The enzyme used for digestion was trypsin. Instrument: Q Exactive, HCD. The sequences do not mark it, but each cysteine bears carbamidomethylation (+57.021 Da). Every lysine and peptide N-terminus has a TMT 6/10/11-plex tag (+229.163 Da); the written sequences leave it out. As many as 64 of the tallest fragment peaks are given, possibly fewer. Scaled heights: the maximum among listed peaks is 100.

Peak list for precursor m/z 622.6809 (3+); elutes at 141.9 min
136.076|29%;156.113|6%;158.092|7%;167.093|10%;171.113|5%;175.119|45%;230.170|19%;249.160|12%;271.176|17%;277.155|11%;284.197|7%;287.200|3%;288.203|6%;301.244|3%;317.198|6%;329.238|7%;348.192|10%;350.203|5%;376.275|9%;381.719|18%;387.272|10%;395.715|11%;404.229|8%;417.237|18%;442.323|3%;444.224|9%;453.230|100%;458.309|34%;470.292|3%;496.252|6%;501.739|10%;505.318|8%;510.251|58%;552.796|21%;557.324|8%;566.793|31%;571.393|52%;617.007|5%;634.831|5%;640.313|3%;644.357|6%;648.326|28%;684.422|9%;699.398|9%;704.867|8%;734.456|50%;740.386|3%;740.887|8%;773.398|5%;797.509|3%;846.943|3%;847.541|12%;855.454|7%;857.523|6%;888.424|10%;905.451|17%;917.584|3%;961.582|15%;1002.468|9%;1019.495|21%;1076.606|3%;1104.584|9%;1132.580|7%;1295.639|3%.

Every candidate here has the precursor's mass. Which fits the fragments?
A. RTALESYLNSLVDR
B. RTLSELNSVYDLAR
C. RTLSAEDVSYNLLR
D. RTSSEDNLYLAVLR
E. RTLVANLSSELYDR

D: RTSSEDNLYLAVLR. Number of matched b and y ions: 2 for A, 2 for B, 3 for C, 21 for D and 2 for E.

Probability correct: 99%
Ions assigned: 136.076 = Y immonium, 158.092 = y1-17, 171.113 = internal-AV, 175.119 = y1, 230.170 = cleaved tag, 249.160 = internal-LY-28, 271.176 = y2-17, 277.155 = internal-LY, 284.197 = internal-LAV, 288.203 = y2, 348.192 = internal-YLA, 387.272 = y3, 395.715 = b5^2+, 444.224 = b6-18^2+, 453.230 = b6^2+, 458.309 = y4, 470.292 = b2-17, 501.739 = b7-17^2+, 510.251 = b7^2+, 557.324 = b3-17, 566.793 = b8^2+, 571.393 = y5, 617.007 = prec-17^3+, 644.357 = b4-17, 648.326 = b9^2+, 704.867 = b10^2+, 734.456 = y6, 740.386 = b11^2+, 740.887 = y13^2+, 773.398 = b5-17, 847.541 = y7, 888.424 = b6-17, 905.451 = b6, 961.582 = y8, 1002.468 = b7-17, 1019.495 = b7, 1076.606 = y9, 1104.584 = a8, 1132.580 = b8, 1295.639 = b9